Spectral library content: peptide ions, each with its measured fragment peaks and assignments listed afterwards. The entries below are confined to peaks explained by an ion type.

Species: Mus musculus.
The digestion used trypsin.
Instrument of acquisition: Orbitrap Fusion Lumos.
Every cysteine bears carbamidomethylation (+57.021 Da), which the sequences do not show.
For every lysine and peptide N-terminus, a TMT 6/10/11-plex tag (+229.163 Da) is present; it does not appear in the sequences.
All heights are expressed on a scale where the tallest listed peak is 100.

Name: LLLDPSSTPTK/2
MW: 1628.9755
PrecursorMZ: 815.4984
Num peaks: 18
185.093 3 int. PS
230.171 100 cleaved tag
315.260 30 a1
343.255 58 b1
376.277 28 y1
428.344 8 a2
456.339 47 b2
477.325 5 y2
541.428 3 a3
569.424 15 b3
574.377 55 y3
675.425 11 y4
684.451 73 b4
762.456 5 y5
849.489 6 y6
928.532 4 y7-H2O
946.541 41 y7
1061.568 5 y8
Confidence in the match: 0.99

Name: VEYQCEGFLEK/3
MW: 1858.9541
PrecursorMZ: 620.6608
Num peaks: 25
120.081 88 immonium F
133.043 20 immonium C(cam)
136.076 25 immonium Y
230.171 58 cleaved tag
262.086 6 int. CE-CO
290.081 11 int. CE
301.244 11 a1
329.239 22 b1
347.103 12 int. CEG
376.277 86 y1
430.287 8 a2
458.282 88 b2
487.309 14 y2-H2O
505.319 100 y2
593.351 17 a3
618.404 65 y3
721.410 16 a4
749.405 66 b4
765.472 11 y4
822.494 25 y5
881.440 10 a5
909.435 14 b5
1010.481 6 a6
1038.477 15 b6
1095.499 36 b7
Confidence in the match: 0.99

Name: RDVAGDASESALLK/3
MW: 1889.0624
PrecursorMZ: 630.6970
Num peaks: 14
230.170 70 cleaved tag
251.153 42 b2(2+)
376.276 100 y1
386.272 13 b1
422.230 52 b6(2+)
457.748 11 b7(2+)
489.360 67 y2
501.298 30 b2
565.785 20 b9(2+)
600.297 21 b10-H2O(2+)
602.445 24 y3
673.482 12 y4
760.515 15 y5
843.452 16 b6
Confidence in the match: 0.99

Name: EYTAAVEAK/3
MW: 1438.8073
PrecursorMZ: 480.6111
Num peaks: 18
136.076 33 immonium Y
230.171 87 cleaved tag
359.214 31 b1
376.277 100 y1
447.314 71 y2
451.267 9 y7-NH3(2+)
494.281 9 a2
522.277 20 b2
558.346 12 y3-H2O
576.357 43 y3
595.331 9 a3
605.314 23 b3-H2O
623.325 51 b3
666.367 18 a4
676.352 13 b4-H2O
694.362 77 b4
737.404 10 a5
765.400 51 b5
Confidence in the match: 0.99

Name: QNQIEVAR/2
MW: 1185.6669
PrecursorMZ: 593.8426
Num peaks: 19
158.093 25 y1-NH3
175.119 100 y1
229.130 16 y2-NH3
230.171 87 cleaved tag
243.109 12 int. NQ
330.235 17 a1
345.225 31 y3
358.230 28 b1
472.273 17 b2
474.268 9 y4
572.336 12 a3
585.329 14 precursor-NH3(2+)
600.331 68 b3
713.416 29 b4
812.429 15 y7-NH3
814.464 13 a5
829.455 26 y7
842.459 73 b5
941.527 17 b6
Confidence in the match: 0.99

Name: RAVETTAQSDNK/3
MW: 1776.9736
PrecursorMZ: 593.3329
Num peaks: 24
193.640 13 b1(2+)
230.171 100 cleaved tag
343.214 32 b4(2+)
376.277 38 y1
393.738 14 b5(2+)
435.256 23 b6-H2O(2+)
440.282 16 b2-NH3
444.262 30 b6(2+)
473.293 12 y2-NH3
479.782 10 b7(2+)
480.282 11 b7(2+) iso1
490.320 75 y2
539.352 21 b3-NH3
543.810 10 b8(2+)
605.346 26 y3
668.394 19 b4-NH3
685.421 17 b4
692.379 63 y4
803.414 19 y5-NH3
820.439 13 y5
859.521 12 a6
887.518 14 b6
930.558 25 a7
958.556 16 b7
Confidence in the match: 0.99